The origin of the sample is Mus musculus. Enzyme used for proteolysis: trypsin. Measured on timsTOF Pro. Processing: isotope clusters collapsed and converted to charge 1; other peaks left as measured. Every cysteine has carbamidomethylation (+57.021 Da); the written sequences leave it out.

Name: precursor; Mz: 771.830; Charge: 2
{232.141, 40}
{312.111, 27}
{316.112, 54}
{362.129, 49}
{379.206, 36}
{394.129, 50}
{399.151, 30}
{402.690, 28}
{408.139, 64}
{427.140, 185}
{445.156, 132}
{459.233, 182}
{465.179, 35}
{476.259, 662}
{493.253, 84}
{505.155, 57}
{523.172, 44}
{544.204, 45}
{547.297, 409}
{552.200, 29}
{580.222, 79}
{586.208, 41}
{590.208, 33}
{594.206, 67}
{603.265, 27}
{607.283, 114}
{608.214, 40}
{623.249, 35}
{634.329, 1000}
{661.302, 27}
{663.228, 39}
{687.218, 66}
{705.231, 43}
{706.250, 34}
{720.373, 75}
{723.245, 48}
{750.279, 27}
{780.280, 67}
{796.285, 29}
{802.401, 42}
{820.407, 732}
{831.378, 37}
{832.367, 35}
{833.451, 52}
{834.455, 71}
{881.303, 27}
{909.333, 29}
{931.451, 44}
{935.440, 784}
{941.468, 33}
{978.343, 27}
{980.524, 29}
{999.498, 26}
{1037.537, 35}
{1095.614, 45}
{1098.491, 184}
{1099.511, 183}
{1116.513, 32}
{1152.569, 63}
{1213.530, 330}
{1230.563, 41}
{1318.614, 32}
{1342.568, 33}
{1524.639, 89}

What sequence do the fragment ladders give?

Precursor: m/z 771.830; charge: 2+; neutral mass: 1541.645 Da.

y series, reading in from the C-terminus, initial value water plus a proton (19.018):
y2 232.141: +213.123 = a gap that may be G + R, or N + V (this step gives no order)
y3 379.206: +147.065 = F
y4 476.259: +97.053 = P
y5 547.297: +71.038 = A
y6 634.329: +87.032 = S
y7 820.407: +186.078 = W
y8 935.440: +115.033 = D
y9 1098.491: +163.051 = Y
y10 1213.530: +115.039 = D
y11 1342.568: +129.038 = E
MH+ - last y ion: 200.08 = a gap that may be A + E (this step gives no order)

For the b series, read from the N-terminus and start from a proton (1.007):
b? 445.156: +444.149 = an unassigned stretch
b? 608.214: +163.058 = Y
b? 723.245: +115.031 = D
b? 909.333: +186.088 = W

So far the sequence reads (200.08 Da)EDYDWSAPF(213.123 Da), with masses in place of the unread parts.

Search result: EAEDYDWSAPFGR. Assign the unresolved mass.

The gap of 200.08 is EA, calculated 200.080.
The gap of 213.123 is GR, calculated 213.123.
The peptide's calculated mass is 1541.642 Da.

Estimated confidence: 0.99
Peak labels: 232.14 y2; 316.11 internal-AED; 379.21 y3; 408.14 internal-EDY; 427.14 b4-H2O; 445.16 b4; 459.23 y4-NH3; 465.18 internal-YDW; 476.26 y4; 547.30 y5; 580.22 a5; 590.21 b5-H2O; 608.21 b5; 634.33 y6; 705.23 b6-H2O; 723.25 b6; 802.40 y7-H2O; 820.41 y7; 909.33 b7; 935.44 y8; 978.34 b8-H2O; 1098.49 y9; 1213.53 y10; 1342.57 y11